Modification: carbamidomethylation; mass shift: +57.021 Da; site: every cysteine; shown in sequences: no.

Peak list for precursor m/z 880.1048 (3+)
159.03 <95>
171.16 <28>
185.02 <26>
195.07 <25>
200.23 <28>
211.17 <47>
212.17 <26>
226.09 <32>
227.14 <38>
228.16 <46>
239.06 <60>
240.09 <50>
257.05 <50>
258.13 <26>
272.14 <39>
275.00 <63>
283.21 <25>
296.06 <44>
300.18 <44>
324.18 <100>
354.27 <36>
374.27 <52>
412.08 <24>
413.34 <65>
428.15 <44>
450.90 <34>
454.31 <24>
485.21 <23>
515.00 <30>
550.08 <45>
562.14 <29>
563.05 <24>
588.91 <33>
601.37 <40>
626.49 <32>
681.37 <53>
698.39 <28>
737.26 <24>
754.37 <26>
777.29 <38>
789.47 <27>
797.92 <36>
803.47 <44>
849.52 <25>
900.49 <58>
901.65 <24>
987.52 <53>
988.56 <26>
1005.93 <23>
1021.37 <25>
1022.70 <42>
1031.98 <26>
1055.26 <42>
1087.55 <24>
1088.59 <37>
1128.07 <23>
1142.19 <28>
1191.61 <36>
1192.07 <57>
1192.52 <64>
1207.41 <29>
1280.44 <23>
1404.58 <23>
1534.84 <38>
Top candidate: QQPPEPEWIGDGESTSPSDKVVKK (prob. 0.90)
Chemical formula: C115H180N30O41
Share of listed intensity explained: 33%
Bonds covered: 9 of 23
Protein match: ATP-binding cassette sub-family F member 1 (ABCF1, Q8NE71)
Organism: Homo sapiens
Observed mass: 2637.293 Da
Residues whose order the peaks leave open: P4-D11, G12-S14, S18-D19, K20-V21, V22-K24
Ion assignments: 159.03 -> Imm-W; 239.06 -> b2-H2O; 900.49 -> y8; 1192.07 -> y22++; 681.37 -> y13++; 987.52 -> y9; 374.27 -> y3; 257.05 -> b2; 803.47 -> y7; 601.37 -> y5; 1088.59 -> y10; 354.27 -> b3; 450.90 -> y8++; 562.14 -> b5-H2O; 698.39 -> y6-H2O; 988.56 -> y9 isotope; 901.65 -> y8 isotope; 1087.55 -> b9-H2O

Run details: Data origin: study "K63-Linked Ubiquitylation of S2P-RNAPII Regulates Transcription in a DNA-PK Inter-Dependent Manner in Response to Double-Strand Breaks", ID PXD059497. Derived from Homo sapiens. Digestion was done with trypsin. Setup: Orbitrap Fusion Lumos, HCD. Fragment masses are of low resolution, good to about 0.5 m/z.